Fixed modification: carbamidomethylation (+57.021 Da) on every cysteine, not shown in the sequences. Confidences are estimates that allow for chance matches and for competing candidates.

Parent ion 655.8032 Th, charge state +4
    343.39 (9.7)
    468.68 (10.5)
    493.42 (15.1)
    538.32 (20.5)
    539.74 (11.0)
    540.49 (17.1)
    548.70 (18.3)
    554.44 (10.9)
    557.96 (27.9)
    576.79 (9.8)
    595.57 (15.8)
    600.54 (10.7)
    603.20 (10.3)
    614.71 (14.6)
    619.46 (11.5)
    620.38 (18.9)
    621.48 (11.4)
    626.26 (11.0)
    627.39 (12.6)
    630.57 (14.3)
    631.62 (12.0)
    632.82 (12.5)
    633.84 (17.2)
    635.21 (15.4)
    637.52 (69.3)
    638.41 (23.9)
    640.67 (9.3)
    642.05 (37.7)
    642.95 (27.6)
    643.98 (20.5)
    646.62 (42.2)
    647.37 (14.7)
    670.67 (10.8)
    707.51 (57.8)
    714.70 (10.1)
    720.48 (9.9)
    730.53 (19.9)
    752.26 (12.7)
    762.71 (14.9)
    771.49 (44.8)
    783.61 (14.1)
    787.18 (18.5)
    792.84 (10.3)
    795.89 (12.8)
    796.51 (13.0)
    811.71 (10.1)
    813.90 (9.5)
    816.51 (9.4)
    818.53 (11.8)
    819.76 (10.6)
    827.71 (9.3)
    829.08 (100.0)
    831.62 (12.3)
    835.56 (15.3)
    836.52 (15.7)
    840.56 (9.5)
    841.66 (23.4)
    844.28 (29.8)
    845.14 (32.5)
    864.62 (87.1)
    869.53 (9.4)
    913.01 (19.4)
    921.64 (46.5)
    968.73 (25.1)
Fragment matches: 538.32 (y4); 707.51 (y11(2+)); 771.49 (y12(2+) +Q); 829.08 (y13(2+) +D); 864.62 (y14(2+) +A); 921.64 (y15(2+) +N); 540.49 (b10(2+)); 818.53 (b14(2+))
Peptide: YKGLGEMNADQLWETTMNPEHR
Confidence: confident
Next best: none
Theoretical neutral mass: 2619.1846 Da
Precursor mass error: -0.3 ppm
Bonds covered: 7 of 21
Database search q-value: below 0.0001
Neutral mass: 2619.184 Da

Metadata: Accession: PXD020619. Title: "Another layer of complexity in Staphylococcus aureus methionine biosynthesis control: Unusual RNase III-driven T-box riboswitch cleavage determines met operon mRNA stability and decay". The sample was taken from Staphylococcus aureus subsp. aureus str. Newman. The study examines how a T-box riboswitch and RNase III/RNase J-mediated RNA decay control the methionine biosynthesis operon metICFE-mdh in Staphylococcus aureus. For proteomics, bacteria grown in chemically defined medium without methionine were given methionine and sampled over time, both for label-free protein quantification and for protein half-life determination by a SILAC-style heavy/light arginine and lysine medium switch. The sample was digested using trypsin. Fragmentation mode: CID. MS2 resolution: low (0.5 m/z tolerance).